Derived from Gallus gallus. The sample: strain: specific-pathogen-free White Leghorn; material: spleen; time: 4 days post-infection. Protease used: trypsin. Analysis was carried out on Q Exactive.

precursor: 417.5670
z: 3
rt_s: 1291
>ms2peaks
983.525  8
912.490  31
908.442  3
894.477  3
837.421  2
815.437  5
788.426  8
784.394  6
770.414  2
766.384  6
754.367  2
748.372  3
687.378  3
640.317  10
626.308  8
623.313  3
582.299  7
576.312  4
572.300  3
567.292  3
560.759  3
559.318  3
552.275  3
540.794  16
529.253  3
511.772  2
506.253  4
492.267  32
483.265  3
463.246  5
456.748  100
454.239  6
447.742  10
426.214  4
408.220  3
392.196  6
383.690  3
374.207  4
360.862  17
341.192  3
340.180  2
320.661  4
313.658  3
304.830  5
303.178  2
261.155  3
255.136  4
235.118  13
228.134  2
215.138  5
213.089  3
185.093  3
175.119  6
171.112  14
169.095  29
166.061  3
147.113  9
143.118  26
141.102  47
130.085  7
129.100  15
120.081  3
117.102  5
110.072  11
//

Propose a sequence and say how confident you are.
{"VAPAPSRPSGPSK": 0.99}

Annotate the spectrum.
y9++ (456.75); int(AP-CO) (141.10); y10++ (492.27); y9+ (912.49); int(AP) (169.10); a2+ (143.12); y11+++ (360.86); y11++ (540.79); b2+ (171.11); y9-H2O++ (447.74); y1+ (147.11); y10+ (983.53); y1-NH3+ (130.09); int(PSRPSG) (582.30); y8+ (815.44); y12++ (576.31); int(PS) (185.09); y6+ (572.30); int(PSR) (341.19); y8++ (408.22); y10-H2O++ (483.27); y9-H2O+ (894.48)